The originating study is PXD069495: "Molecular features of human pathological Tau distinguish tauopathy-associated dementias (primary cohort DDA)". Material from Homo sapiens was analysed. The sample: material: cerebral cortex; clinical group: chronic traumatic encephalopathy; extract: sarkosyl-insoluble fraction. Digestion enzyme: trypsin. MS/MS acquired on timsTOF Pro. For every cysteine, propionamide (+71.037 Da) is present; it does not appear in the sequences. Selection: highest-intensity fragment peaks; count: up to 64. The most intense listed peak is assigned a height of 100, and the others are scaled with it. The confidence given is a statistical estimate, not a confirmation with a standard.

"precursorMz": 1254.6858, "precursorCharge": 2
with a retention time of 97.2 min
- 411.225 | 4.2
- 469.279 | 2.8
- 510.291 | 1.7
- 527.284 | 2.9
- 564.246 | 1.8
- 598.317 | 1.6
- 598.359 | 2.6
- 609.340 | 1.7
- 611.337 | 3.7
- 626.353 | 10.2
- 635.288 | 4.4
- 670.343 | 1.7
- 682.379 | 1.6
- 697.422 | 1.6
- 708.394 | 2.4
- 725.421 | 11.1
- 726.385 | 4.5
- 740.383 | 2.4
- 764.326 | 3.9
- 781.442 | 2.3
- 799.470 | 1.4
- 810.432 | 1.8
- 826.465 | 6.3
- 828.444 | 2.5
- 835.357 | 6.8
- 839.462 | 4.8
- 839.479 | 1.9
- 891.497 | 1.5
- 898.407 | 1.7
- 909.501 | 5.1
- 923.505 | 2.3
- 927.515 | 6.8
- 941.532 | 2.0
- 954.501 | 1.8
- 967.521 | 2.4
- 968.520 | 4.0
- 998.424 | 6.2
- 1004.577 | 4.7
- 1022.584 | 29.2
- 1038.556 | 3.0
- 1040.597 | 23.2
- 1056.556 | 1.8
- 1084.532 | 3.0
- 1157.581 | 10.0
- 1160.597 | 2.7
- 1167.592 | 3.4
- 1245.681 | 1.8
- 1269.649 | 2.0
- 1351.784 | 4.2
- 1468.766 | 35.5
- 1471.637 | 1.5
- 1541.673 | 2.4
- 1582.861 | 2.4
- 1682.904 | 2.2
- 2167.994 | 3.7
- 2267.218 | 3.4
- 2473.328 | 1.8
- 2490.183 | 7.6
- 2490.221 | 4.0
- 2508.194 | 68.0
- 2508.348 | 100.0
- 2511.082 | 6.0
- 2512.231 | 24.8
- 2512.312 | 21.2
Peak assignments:
- y3+, 411.225
- y4+, 510.291
- b5+, 527.284
- a6+, 598.359
- y5+, 611.337
- b6+, 626.353
- a7+, 697.422
- b7-NH3+, 708.394
- b7+, 725.421
- y13-NH3++, 726.385
- y6+, 740.383
- b8+, 826.465
- y7+, 839.462
- b9-H2O+, 909.501
- b9+, 927.515
- b10-H2O+, 1022.584
- b10+, 1040.597
- y10+, 1157.581
- parent-H2O++, 1245.681
- b13+, 1351.784
- y13+, 1468.766
- y15+, 1682.904
- y21+, 2267.218
- parent+, 2508.348
Call: LQVGEVVTTIPTIGFNVETVTYK (prob. 99%)
Modified residues: none
Chemical formula: C115H186N26O36
Precursor error: +1.9 ppm
Explained intensity: 56%
Cleavages seen: 13 of 22
Source protein: ADP-ribosylation factor-like protein 1 (ARL1, P40616)
Protein positions: 37-59
Precursor neutral mass: 2507.357 Da